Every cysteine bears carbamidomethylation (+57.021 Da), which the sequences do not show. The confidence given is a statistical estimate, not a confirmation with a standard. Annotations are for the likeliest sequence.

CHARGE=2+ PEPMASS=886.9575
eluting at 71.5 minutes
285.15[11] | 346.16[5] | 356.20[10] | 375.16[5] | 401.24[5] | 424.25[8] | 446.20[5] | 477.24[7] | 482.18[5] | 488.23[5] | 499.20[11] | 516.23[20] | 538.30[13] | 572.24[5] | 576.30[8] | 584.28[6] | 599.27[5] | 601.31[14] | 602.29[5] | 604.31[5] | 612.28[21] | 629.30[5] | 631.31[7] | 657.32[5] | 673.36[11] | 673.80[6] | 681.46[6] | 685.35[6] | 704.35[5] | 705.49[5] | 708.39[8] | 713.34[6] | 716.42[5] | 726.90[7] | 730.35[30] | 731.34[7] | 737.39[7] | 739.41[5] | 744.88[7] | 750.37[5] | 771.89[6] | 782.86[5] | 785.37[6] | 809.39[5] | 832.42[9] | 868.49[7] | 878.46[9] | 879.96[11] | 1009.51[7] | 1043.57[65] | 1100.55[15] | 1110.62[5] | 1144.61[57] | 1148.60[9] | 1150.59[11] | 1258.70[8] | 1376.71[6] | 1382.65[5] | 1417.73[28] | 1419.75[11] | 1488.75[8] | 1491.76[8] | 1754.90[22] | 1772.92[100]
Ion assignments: 477.24 = y4, 576.30 = y5, 1043.57 = y10, 1144.61 = y11, 1417.73 = y13, 1488.75 = y14, 744.88 = y14(2+), 285.15 = b3, 356.20 = b4, 516.23 = b5, 629.30 = b6, 730.35 = b7, 499.20 = b5-NH3, 612.28 = b6-NH3, 809.39 = b8-H2O, 1009.51 = b10-H2O, 488.23 = a5, 601.31 = a6, 878.46 = precursor-NH3(2+), 1772.92 = precursor, 446.20 = ACIT internal
Proposed sequence: NGLACITPLSAVVTNDK, 90%
Modified residues: only the fixed ones | Calculated mass: 1771.9138 Da | Error: -7.5 ppm | Matched intensity: 58% | Cleavages seen: 7 of 16 | Precursor neutral mass: 1771.900 Da | Stretches of unproven order: N1-L3, P8-V12, T14-K17

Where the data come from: The digestion used trypsin. MS used: timsTOF Pro.